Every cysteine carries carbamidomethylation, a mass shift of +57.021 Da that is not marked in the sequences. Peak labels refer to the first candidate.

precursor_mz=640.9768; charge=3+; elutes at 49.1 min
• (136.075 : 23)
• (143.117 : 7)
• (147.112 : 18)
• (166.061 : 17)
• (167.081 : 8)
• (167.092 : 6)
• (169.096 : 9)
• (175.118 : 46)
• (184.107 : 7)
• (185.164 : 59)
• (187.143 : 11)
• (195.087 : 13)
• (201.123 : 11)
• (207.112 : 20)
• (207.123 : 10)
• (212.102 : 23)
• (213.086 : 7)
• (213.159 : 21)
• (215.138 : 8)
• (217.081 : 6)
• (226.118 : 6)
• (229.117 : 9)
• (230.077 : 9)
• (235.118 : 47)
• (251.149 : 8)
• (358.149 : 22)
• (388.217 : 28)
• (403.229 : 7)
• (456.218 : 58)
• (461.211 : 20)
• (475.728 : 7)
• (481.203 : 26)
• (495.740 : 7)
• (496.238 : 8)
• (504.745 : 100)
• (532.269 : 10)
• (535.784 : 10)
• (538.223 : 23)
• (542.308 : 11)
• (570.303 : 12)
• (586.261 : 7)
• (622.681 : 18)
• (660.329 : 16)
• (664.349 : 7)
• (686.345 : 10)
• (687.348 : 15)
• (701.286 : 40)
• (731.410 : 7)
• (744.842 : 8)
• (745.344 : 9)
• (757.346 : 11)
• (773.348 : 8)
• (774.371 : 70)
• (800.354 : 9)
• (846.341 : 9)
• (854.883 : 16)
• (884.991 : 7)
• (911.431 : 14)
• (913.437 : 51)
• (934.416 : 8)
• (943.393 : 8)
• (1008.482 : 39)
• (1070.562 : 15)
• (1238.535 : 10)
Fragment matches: y1 +R = 175.118 | y3 +ID = 403.229 | y4 +E = 532.269 | y5 +Q = 660.329 | y6 +N = 774.371 | y7 +H = 911.431 | y7^2+ = 456.218 | y8 +P = 1008.482 | y8^2+ = 504.745 | y10 +DD = 1238.535 | y12^2+ +HL = 744.842 | y13^2+ +G = 773.348 | y14^2+ +Y = 854.883 | b2 +IV = 213.159 | b5 +YGH = 570.303 | b8 +LDD = 913.437 | y6-17 = 757.346 | y8-18^2+ = 495.740 | a2 = 185.164 | a5 = 542.308 | internal-GH-28 = 167.092 | internal-GH = 195.087 | internal-LD-28 = 201.123 | internal-PH-28 = 207.123 | internal-DP = 213.086 | internal-LD = 229.117 | internal-PH = 235.118 | internal-HL = 251.149 | internal-YGH = 358.149 | internal-HLDD = 481.203 | immonium Y = 136.075 | y8-18^2+ isotope = 496.238 | y12^2+ isotope = 745.344
Call: IVYGHLDDPHNQEIDR (very high)
Molecular formula: C83H125N25O28
Precursor error: -2.1 ppm
Backbone bonds with an ion: 12 of 15
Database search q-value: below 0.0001
Taxon: Sparus aurata

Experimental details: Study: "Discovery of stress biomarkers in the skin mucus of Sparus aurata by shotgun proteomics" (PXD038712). Sample origin: Sparus aurata. Experimental condition: material: skin mucus; treatment: hypoxia. Protein cleavage by trypsin. Instrument = Q Exactive.